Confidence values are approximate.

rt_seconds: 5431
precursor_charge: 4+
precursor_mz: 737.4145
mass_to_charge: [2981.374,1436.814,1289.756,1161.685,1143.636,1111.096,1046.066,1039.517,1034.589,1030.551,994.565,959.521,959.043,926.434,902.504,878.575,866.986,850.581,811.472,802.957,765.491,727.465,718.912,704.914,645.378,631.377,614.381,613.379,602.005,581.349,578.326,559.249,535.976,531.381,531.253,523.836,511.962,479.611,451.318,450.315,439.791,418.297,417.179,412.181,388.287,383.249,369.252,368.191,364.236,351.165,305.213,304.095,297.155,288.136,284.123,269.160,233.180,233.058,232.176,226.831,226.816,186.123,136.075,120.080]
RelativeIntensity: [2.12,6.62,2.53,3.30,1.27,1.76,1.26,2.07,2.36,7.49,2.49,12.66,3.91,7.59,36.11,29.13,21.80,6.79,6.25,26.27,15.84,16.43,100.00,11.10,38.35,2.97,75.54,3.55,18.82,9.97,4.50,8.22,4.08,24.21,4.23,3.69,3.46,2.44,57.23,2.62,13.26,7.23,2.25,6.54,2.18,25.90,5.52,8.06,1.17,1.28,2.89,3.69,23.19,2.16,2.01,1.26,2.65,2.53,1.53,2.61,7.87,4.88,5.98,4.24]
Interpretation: [+304.2071]-LLPHIPADQFPAQALACELYK[+304.2071]
Chance of being right: 0.99
Other contenders: none found
PTMs: a TMTpro tag on the N-terminus and a TMTpro tag on K21; Precursor error: -1.5 ppm; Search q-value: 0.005; Measured neutral mass: 2945.629 Da
Explained peaks:
immonium F 120.080
immonium Y 136.075
internal CE 233.058
internal PAD 284.123
internal LAC 288.136
internal PAQ 297.155
internal ACE 304.095
cleaved tag 305.213
y3++ 364.236
internal PAQA 368.191
b4++ 383.249
internal PADQ 412.181
internal LACE 417.179
b1 418.297
b5++ 439.791
y1 451.318
b7++ 523.836
b2 531.381
internal PADQF 559.249
b8++ 581.349
y2 614.381
b9++ 645.378
b10++ 718.912
y3 727.465
b4 765.491
b12++ 802.957
a5 850.581
b13++ 866.986
b5 878.575
b14++ 902.504
b15++ 959.043
y5 959.521
b16++ 994.565
y6 1030.551
b17++ 1046.066
y7 1143.636
b8 1161.685
b9 1289.756
b10 1436.814

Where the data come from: Digestion was done with trypsin. Mass spectrometer: Orbitrap Fusion Lumos.